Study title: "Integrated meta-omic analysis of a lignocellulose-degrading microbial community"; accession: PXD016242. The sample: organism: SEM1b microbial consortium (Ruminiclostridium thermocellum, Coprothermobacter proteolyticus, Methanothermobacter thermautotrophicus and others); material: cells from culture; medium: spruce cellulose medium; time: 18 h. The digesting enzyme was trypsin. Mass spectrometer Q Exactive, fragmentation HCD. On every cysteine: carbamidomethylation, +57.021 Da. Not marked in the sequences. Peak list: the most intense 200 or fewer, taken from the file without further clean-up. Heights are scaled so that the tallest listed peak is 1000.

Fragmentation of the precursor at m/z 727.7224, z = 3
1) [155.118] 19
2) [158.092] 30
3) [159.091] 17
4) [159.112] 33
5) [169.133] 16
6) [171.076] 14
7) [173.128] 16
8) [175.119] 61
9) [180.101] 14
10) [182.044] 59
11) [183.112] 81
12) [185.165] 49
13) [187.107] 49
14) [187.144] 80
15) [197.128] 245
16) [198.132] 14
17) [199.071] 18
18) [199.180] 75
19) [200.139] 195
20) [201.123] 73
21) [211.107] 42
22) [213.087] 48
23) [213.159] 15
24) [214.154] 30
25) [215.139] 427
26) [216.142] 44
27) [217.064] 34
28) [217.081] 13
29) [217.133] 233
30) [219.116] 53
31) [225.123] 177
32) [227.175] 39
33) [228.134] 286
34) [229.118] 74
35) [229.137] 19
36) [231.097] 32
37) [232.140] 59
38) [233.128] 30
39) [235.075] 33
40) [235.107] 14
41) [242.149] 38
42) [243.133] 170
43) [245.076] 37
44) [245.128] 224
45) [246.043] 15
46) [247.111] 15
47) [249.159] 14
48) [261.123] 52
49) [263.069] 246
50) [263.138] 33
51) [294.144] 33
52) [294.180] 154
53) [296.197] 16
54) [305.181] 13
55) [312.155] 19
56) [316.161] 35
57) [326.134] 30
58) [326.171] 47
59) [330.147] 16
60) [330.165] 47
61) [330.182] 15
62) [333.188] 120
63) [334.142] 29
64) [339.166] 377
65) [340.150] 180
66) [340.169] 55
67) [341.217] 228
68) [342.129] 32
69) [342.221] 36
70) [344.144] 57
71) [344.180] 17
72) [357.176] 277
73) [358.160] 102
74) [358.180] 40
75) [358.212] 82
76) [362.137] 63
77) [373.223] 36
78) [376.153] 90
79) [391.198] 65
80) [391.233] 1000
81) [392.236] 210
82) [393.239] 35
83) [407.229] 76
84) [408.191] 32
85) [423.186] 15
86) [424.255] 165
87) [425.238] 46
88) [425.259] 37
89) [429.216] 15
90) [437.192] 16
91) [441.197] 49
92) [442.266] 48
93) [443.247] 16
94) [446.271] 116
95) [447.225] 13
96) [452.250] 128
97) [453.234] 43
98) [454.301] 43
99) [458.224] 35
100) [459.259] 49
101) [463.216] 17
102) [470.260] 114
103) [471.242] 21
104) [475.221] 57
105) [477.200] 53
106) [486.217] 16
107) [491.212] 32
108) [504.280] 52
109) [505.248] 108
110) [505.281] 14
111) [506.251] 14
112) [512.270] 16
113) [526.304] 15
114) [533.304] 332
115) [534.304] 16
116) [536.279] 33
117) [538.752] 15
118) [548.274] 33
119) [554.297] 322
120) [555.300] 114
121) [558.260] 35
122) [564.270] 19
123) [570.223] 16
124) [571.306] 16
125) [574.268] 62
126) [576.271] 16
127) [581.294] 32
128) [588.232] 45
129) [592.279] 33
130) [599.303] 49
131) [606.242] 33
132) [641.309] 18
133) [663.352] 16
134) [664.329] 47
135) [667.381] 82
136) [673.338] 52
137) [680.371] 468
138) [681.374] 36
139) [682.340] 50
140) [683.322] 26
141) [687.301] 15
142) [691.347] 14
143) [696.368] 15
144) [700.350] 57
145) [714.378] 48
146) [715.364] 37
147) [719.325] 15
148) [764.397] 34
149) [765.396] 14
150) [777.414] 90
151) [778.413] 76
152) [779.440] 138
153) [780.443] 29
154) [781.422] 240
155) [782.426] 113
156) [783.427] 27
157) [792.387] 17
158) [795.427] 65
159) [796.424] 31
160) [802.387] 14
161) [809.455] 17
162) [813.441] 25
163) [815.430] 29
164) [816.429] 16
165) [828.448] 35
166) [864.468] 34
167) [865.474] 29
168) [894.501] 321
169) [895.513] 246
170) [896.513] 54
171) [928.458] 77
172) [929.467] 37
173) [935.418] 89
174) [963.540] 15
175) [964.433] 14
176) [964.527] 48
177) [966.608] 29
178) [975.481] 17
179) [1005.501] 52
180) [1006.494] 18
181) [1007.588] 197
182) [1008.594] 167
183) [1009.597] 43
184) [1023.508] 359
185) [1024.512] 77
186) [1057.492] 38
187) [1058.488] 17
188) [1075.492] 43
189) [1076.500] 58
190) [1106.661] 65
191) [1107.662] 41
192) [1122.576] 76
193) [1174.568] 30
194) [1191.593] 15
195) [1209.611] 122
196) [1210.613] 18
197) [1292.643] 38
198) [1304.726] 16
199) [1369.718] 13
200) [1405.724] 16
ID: ELNIETIDM(+15.99)VIINLYPFK
Estimated confidence: firm
Monoisotopic mass: 2180.1439 Da
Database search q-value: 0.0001
Species: Acetivibrio thermocellus
Ion assignments:
mz,ion
391.233,y3
215.139,a2
339.166,b3-H2O
554.297,y4
894.501,y7
228.134,internal LN
357.176,b3
263.069,internal DM(+15.99)
781.422,y6
217.133,internal PF-CO
341.217,internal LNI
245.128,internal PF
392.236,y3 13C
1007.588,y8
200.139,internal LN-CO
340.150,b3-NH3
225.123,b2-H2O
243.133,b2
1008.594,y8 13C
294.180,y2
452.250,b4-H2O
555.300,y4 13C
470.260,b4
782.426,y6 13C
376.153,internal IDM(+15.99)
667.381,y5
928.458,b8
199.180,internal II-CO
229.118,internal ID
201.123,internal ID-CO
1106.661,y9
391.198,internal NLY
795.427,b7-H2O
362.137,internal DM(+15.99)V
475.221,internal IDM(+15.99)V
700.350,b6
340.169,b3-H2O 13C
219.116,internal M(+15.99)V-CO
477.200,internal TIDM(+15.99)
261.123,internal YP
504.280,internal INLY
682.340,b6-H2O
185.165,internal VI-CO
599.303,b5
442.266,a4
213.087,internal ET-H2O
326.171,internal IET-H2O
330.165,internal TID
216.142,a2 13C
1009.597,y8 13C2
453.234,b4-NH3
454.301,internal IINL
1075.492,b9
1107.662,y9 13C
358.180,b3 13C
227.175,internal II
1057.492,b9-H2O
929.467,b8 13C
373.223,y3-H2O
342.221,internal LNI 13C
393.239,y3 13C2
458.224,internal NIET
764.397,y6-NH3
235.075,internal DM(+15.99)-CO
581.294,b5-H2O
408.191,internal YPF
231.097,internal ET
796.424,b7-H2O 13C
233.128,internal YP-CO
1174.568,b10
783.427,y6 13C2
683.322,b6-NH3
813.441,b7
312.155,internal TID-H2O
229.137,internal LN 13C
1058.488,b9-H2O 13C
344.180,internal IET
571.306,a5
1304.726,y11-CH4SO
213.159,internal VI
247.111,internal M(+15.99)V
765.396,y6-NH3 13C
505.281,internal INLY 13C